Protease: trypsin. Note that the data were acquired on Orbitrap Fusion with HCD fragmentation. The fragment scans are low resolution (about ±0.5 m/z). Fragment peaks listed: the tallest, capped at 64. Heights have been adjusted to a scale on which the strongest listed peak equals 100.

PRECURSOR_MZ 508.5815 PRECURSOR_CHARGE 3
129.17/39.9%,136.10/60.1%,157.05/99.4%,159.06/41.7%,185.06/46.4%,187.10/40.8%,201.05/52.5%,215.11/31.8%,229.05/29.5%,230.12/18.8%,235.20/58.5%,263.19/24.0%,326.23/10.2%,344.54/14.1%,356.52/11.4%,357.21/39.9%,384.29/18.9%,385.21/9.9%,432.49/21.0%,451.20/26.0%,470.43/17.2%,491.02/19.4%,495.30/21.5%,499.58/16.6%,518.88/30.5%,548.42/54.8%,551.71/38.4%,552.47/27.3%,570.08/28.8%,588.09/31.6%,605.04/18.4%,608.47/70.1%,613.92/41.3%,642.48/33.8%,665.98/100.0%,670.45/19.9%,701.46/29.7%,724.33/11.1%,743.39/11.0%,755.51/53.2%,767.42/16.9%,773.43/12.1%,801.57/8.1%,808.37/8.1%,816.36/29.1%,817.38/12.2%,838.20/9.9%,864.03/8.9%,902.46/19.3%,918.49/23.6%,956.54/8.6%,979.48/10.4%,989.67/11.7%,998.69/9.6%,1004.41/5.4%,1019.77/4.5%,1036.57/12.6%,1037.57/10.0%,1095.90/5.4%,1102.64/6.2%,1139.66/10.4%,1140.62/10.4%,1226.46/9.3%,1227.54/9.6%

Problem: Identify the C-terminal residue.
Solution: It is arginine (R).

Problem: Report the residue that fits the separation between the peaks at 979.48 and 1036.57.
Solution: With a residue mass of 57.02, glycine (G) matches the gap of 57.09.

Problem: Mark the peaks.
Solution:
y(3) +FER 451.20
y(4) +H 588.09
y(5) +L 701.46
y(6) +D 816.36
y(7) +Y 979.48
y(8) +G 1036.57
y(8)(2+) 518.88
y(9)(2+) +C 570.08
y(10) +S 1226.46
y(10)(2+) 613.92
y(11)(2+) +L 670.45
b(2) +AI 185.06
a(4) 357.21
a(2) or y(1)-18 157.05
immonium Y 136.10
y(6) 13C 817.38
y(8) 13C 1037.57

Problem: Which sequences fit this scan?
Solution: AILSCGYDLHFER [near certain]

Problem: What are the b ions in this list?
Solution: b2.

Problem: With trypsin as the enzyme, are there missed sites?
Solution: No, none.

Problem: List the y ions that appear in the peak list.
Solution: y3, y4, y5, y6, y7, y8, y9, y10 and y11.